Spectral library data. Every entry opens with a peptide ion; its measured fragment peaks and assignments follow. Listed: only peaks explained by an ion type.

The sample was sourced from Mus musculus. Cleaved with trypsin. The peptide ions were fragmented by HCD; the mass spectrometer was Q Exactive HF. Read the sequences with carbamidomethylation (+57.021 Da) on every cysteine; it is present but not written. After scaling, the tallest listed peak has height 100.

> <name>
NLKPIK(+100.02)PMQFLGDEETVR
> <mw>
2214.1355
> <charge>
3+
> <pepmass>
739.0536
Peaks
101.07|15.8 imm. Q
104.05|5.3 imm. M
120.08|56.8 imm. F
175.12|28.1 y1
183.11|10.1 int(TV-H2O)
183.15|22.3 int(PI-CO)
200.14|48.7 a2
201.10|23.2 int(PM-CO)
201.12|9.1 int(TV)
211.14|9.8 int(PI)
228.13|20.0 b2
229.10|18.8 int(PM)
248.14|4.7 int(QF-CO)
260.11|5.2 int(MQ)
274.19|4.9 y2
276.13|4.7 int(QF)
342.20|5.9 int(IK(+100.02))
356.23|6.3 b3
357.16|45.4 int(PMQ)
375.23|13.0 y3
397.74|16.0 b6²⁺
439.26|71.2 int(PIK(+100.02))
446.27|16.1 b7²⁺
566.37|8.6 b5
567.35|21.4 int(KPIK(+100.02))
633.32|34.0 y5
649.36|6.1 b10²⁺
748.35|14.5 y6
776.47|8.5 b6-H2O
794.48|39.4 b6
805.37|100.0 y7
918.45|47.6 y8
1022.56|4.6 b8
1065.52|37.9 y9
1193.58|13.3 y10
1421.67|8.6 y12
END
Certainty: very high

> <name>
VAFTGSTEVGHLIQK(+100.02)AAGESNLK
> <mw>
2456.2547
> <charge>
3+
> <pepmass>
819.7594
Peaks
101.07|4.5 imm. Q
110.07|29.3 imm. H
120.08|100.0 imm. F
129.10|32.7 y1-H2O
130.09|5.2 y1-NH3
143.12|33.3 a2
147.11|9.7 y1
171.11|43.5 b2
191.12|5.9 int(AF-CO)
195.09|3.3 int(GH)
200.14|3.6 int(NL-CO)
202.08|3.5 int(SN)
219.11|5.9 int(AF)
221.13|16.5 int(FT-CO)
223.16|4.8 int(HL-CO)
228.13|3.3 int(NL)
249.12|14.8 int(FT)
251.15|8.1 int(HL)
260.20|6.2 y2
318.18|10.0 b3
320.16|3.9 int(AFT)
419.23|3.8 b4
461.27|12.8 y4
590.31|3.3 y5
647.34|20.7 y6
718.37|17.5 y7
783.41|4.6 y14²⁺
789.41|16.0 y8
832.95|3.6 y15²⁺
948.00|3.3 y17²⁺
948.51|4.8 y17²⁺ isotope
991.51|5.6 y18²⁺
1011.51|3.6 y19-NH3²⁺
1017.51|7.6 y9
1020.02|13.0 y19²⁺
1070.55|8.9 y20²⁺
1145.57|7.8 y10
1258.67|4.8 y11
END
Certainty: very high